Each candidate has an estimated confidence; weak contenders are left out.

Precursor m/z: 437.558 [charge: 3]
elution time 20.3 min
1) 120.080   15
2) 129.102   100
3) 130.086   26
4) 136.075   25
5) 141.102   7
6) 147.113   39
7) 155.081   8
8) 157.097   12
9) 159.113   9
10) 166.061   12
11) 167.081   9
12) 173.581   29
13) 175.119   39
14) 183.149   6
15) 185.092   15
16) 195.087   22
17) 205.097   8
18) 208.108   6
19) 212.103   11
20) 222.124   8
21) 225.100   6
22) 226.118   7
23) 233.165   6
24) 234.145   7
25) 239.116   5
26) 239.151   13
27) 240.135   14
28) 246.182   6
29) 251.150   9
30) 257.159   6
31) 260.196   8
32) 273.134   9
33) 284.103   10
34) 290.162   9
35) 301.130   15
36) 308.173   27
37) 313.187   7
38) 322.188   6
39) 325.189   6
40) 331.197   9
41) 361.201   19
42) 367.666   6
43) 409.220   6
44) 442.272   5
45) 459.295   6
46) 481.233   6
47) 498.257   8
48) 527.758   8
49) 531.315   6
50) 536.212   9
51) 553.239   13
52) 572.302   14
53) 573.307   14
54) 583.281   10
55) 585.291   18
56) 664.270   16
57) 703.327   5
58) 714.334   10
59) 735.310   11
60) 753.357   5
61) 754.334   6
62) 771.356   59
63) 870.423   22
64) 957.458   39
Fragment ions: 771.356 (y6) | 175.119 (y1) | 957.458 (y8) | 870.423 (y7) | 361.201 (y2) | 585.291 (y4) | 120.080 (b2-H2O²⁺) | 240.135 (b2-NH3) | 239.151 (b2-H2O) | 714.334 (y5) | 527.758 (y9²⁺) | 498.257 (y3) | 257.159 (b2) | 754.334 (y6-NH3) | 481.233 (y3-NH3)
Potential peptides:
1. KQPSVGESHWR - very strong
Modifications: none; Explained intensity: 31%; Backbone bonds with an ion: 9 of 10; Order taken from the database: K1-Q2

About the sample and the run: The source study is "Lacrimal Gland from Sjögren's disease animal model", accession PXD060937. Organism of origin: Mus musculus. The sample: material: lacrimal gland; strain: BALB/c; health: healthy control; time: 38 weeks of age; extract: urea lysate, S-Trap tryptic digest. Cleaved with trypsin. Tandem mass spectra were obtained on Orbitrap Fusion ETD by means of HCD fragmentation.